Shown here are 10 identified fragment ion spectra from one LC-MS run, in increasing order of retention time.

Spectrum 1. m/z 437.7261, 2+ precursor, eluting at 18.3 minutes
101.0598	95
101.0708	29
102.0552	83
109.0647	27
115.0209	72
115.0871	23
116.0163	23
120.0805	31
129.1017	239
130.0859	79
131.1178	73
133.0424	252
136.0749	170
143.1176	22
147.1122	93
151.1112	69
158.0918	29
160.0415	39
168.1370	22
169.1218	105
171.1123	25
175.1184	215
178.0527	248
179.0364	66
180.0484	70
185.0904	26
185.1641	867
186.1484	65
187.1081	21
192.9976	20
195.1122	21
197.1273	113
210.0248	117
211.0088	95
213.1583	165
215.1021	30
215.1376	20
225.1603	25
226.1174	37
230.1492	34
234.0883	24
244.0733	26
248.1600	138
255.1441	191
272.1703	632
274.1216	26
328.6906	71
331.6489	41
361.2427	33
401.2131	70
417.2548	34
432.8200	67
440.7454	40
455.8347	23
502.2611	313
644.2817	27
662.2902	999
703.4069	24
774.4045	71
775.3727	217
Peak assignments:
imm(E) 102.0552
imm(C(cam)) 133.0424
y1-NH3+ 158.0918
y1+ 175.1184
a2+ 185.1641
b2+ 213.1583
y2-NH3+ 255.1441
y2+ 272.1703
internal LC(+57.02) 274.1216
y5++ 331.6489
y3+ 401.2131
y4+ 502.2611
y5-H2O+ 644.2817
y5+ 662.2902
y6+ 775.3727
Top hit: VLC(+57.02)TEPR
Assignment confidence: 0.99
Not ruled out: none in contention

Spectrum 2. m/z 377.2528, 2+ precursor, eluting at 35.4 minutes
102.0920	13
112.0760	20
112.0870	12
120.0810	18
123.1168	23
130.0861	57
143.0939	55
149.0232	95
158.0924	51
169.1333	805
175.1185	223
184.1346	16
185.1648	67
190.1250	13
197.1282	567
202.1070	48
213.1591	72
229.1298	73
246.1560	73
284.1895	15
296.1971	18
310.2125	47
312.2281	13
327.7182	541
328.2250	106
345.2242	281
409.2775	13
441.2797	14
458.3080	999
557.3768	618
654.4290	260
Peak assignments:
imm(R-NH3) 112.0870
y1-NH3+ 158.0924
a2+ 169.1333
y1+ 175.1185
internal VI-CO 185.1648
b2+ 197.1282
internal VI 213.1591
y2-NH3+ 229.1298
y2+ 246.1560
b3+ 296.1971
internal PVI 310.2125
internal VIV 312.2281
y6++ 327.7182
y3+ 345.2242
b4+ 409.2775
y4-NH3+ 441.2797
y4+ 458.3080
y5+ 557.3768
y6+ 654.4290
Top hit: VPVIVAR
Assignment confidence: 0.99
Not ruled out: none in contention

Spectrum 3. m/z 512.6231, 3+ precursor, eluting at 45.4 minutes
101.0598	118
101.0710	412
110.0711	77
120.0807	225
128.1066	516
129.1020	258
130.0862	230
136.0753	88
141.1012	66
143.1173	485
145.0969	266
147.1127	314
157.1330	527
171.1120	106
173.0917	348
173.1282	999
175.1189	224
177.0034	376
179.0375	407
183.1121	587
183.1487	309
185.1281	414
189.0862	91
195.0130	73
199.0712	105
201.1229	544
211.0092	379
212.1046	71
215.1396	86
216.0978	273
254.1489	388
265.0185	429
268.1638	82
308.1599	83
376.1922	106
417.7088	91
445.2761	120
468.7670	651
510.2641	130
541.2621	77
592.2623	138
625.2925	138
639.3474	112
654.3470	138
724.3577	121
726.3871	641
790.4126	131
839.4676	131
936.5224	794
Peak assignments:
imm(H) 110.0711
y1-H2O+ 129.1020
y1-NH3+ 130.0862
internal AV-CO 143.1173
internal TA-CO 145.0969
y1+ 147.1127
internal AL-CO 157.1330
internal AV 171.1120
internal TA 173.0917
a2+ 173.1282
b2-H2O+ 183.1121
internal AL 185.1281
b2+ 201.1229
internal NP 212.1046
internal LT 215.1396
internal TN 216.0978
b3-H2O+ 254.1489
y5+ 445.2761
y10++ 468.7670
y8+ 726.3871
y9+ 839.4676
y10+ 936.5224
Top hit: VTALTNPLSGHGAAVK
Assignment confidence: 0.90
Not ruled out: none in contention

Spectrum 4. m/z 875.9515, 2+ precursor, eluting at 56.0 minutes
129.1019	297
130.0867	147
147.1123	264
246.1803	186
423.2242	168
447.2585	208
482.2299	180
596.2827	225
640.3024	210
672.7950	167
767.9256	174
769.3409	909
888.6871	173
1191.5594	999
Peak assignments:
a2+ 129.1019
y1-NH3+ 130.0867
y1+ 147.1123
y2+ 246.1803
internal PPLD 423.2242
y4+ 447.2585
b9++ 482.2299
b11++ 596.2827
b6+ 640.3024
b7+ 769.3409
b11+ 1191.5594
Top hit: GVPRDDEPPLDLSNVK
Assignment confidence: 0.90
Not ruled out: none in contention

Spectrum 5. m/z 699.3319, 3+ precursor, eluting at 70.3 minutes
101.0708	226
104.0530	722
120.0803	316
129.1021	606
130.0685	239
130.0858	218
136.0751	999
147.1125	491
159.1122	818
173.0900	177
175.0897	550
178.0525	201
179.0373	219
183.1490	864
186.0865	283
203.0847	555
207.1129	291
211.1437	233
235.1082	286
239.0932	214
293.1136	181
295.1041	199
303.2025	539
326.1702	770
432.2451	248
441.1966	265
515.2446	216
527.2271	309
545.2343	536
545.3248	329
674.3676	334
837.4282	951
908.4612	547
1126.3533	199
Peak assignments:
imm(Q) 101.0708
imm(M) 104.0530
y1-H2O+ 129.1021
y1-NH3+ 130.0858
imm(Y) 136.0751
y1+ 147.1125
internal TA 173.0900
a2+ 175.0897
internal PI-CO 183.1490
internal GQ 186.0865
b2+ 203.0847
internal AY-CO 207.1129
internal PI 211.1437
internal AY 235.1082
internal YE 293.1136
y3+ 303.2025
internal PID 326.1702
y4+ 432.2451
internal PIDD 441.1966
b6-H2O+ 545.2343
y5+ 545.3248
y6+ 674.3676
y7+ 837.4282
y8+ 908.4612
Top hit: MASTATPIDDGQAYELEGVK
Assignment confidence: 0.90
Not ruled out: none in contention

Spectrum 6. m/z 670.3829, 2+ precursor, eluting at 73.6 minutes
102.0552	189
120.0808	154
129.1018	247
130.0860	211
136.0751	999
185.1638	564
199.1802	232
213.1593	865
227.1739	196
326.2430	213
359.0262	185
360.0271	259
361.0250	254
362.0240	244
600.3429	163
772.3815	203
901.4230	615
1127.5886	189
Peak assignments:
imm(E) 102.0552
a2+ 185.1638
internal LL-CO 199.1802
b2+ 213.1593
internal LL 227.1739
b3+ 326.2430
y6+ 600.3429
y8+ 772.3815
y9+ 901.4230
y11+ 1127.5886
Top hit: IVLLEGDSPAGLR
Assignment confidence: 0.90
Not ruled out: none in contention

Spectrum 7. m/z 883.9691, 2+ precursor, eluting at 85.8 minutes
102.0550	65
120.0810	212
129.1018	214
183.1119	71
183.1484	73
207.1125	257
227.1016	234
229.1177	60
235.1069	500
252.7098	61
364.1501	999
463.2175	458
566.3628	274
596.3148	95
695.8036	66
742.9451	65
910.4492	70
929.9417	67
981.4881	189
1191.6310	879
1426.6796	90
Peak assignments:
imm(E) 102.0550
imm(F) 120.0810
y1-H2O+ 129.1018
a2+ 207.1125
internal EV 229.1177
b2+ 235.1069
b3+ 364.1501
b4+ 463.2175
y13++ 596.3148
y10+ 910.4492
y11+ 981.4881
y13+ 1191.6310
Top hit: SFEVIPLAGGSSAAVAYK
Assignment confidence: 0.90
Not ruled out: none in contention

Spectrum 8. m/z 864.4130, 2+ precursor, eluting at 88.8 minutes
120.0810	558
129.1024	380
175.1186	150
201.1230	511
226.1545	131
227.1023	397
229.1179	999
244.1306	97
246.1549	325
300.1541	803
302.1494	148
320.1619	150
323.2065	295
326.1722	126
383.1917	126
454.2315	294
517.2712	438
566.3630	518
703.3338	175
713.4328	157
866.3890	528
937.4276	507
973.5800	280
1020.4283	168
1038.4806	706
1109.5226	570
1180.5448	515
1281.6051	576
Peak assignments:
imm(F) 120.0810
y1+ 175.1186
a2+ 201.1230
b2+ 229.1179
y2+ 246.1549
b3+ 300.1541
internal AFT-H2O 302.1494
internal AFT 320.1619
y5+ 517.2712
y7+ 703.3338
y8+ 866.3890
y9+ 937.4276
y10+ 1038.4806
y11+ 1109.5226
y12+ 1180.5448
y13+ 1281.6051
Top hit: DLAFTAATAYADAAEAR
Assignment confidence: 0.99
Not ruled out: none in contention

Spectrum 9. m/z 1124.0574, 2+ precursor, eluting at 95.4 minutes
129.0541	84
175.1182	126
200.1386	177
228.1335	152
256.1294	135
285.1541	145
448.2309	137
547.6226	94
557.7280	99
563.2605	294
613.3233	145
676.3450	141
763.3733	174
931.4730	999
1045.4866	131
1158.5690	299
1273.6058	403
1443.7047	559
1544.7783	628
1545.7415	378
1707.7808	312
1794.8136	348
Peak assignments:
y1+ 175.1182
a2+ 200.1386
b2+ 228.1335
internal PAS 256.1294
b3+ 285.1541
y3+ 448.2309
y4+ 563.2605
y5+ 676.3450
y6+ 763.3733
y8+ 931.4730
y11+ 1273.6058
y13+ 1443.7047
y14+ 1544.7783
Top hit: NLGPASYTGLDLNPASIDLC(+57.02)R
Assignment confidence: 0.99
Not ruled out: none in contention

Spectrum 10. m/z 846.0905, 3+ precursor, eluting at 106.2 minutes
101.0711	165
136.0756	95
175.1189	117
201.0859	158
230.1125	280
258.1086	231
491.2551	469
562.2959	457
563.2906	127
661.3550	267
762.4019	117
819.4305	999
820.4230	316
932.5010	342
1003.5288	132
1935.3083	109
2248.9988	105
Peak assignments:
imm(Q) 101.0711
imm(Y) 136.0756
y1+ 175.1189
b2+ 201.0859
a3+ 230.1125
b3+ 258.1086
y4+ 491.2551
y5+ 562.2959
y6+ 661.3550
y7+ 762.4019
y8+ 819.4305
y9+ 932.5010
Top hit: AEGYVDQAVELTQEALGTVASQTR
Assignment confidence: 0.90
Not ruled out: none in contention

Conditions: Protease for the digest: trypsin. Note that the data were acquired on orbitrap with HCD fragmentation.